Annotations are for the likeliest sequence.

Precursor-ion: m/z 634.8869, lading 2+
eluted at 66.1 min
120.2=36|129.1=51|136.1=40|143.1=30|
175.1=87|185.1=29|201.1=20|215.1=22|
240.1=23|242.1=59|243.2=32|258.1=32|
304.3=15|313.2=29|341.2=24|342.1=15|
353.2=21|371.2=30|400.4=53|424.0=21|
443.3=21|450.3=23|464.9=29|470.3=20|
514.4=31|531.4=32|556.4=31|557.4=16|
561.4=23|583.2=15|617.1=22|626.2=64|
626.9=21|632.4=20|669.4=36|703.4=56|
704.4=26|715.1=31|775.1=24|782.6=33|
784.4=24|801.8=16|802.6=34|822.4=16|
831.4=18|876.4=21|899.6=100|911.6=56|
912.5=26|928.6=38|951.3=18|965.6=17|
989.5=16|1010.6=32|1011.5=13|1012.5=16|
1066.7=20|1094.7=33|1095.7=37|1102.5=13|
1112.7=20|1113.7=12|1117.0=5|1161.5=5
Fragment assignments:
y1	175.1
y2	304.3
y6^2+	400.4
y7	928.6
y7^2+	464.9
y8^2+	514.4
b2	129.1
b3	242.1
b4	341.2
b5	470.3
b6	583.2
b9	965.6
b10	1094.7
y3-NH3	443.3
a4	313.2
a10	1066.7
precursor-H2O^2+	626.2
Proposed peptides:
1. AGLVELLLRER - almost certain, 99%
PTMs: none; Chemical formula: C56H101N17O16; Mass error: -1.6 ppm; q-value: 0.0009; Protein: Beta-2-syntrophin (Sntb2, Q61235); Protein positions: 10-20; Species: Mus musculus; Observed mass: 1267.759 Da; Order not shown by the fragments: A1-G2, L7-R9

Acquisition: Sampled organism(s): Mus musculus. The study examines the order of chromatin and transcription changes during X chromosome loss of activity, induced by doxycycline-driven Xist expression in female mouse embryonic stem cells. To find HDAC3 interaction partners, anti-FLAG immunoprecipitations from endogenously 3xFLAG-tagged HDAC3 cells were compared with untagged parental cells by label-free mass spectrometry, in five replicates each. Sample conditions: strain: TX1072 female embryonic stem cell line or derived clone; material: embryonic stem cell nuclear extract; extract: anti-FLAG immunoprecipitation, on-bead digest. Proteins were cut into peptides with trypsin. Spectra from Orbitrap Fusion, fragmentation method HCD. Expect fragment mass errors of up to 0.5 m/z.